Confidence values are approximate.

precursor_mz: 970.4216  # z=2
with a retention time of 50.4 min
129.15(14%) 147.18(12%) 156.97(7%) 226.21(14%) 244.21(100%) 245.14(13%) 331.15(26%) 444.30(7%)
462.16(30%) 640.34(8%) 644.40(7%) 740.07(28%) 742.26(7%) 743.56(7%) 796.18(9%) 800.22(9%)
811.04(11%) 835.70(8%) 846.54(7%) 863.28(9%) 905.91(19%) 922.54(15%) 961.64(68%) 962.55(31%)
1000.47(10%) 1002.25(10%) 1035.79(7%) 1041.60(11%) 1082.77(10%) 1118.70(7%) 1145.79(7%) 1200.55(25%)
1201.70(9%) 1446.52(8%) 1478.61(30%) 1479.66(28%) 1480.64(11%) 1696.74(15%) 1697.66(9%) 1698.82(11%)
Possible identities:
* ESFLYRSDSDYDMSPK [99%]
Formula: C84H122N20O31S
Precursor error: -1.0 ppm
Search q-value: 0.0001
Protein: 3',5'-cyclic-AMP phosphodiesterase 4A (Pde4a, O89084)
Position in protein: 139-154
Measured neutral mass: 1938.829 Da
Annotation: 129.15 y1-18 | 147.18 y1 | 226.21 y2-18 | 244.21 y2 | 331.15 y3 | 444.30 y4-18 | 462.16 y4 | 640.34 b5 | 740.07 b12^2 or y6 | 796.18 b6 | 905.91 y15^2 | 961.64 precursor-18^2 | 1200.55 b10 | 1201.70 b10 M+1 | 1446.52 y12-17 | 1478.61 b12 | 1479.66 b12 M+1 | 1696.74 b14 | 1697.66 b14 M+1

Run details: Source organism: Mus musculus. Sample conditions: strain: Swiss; material: brain synaptic membrane fraction; time: postnatal day 15. Proteins were proteolysed with trypsin. For these measurements the instrument was Orbitrap Fusion and fragmentation was done by HCD. Expect fragment mass errors of up to 0.5 m/z.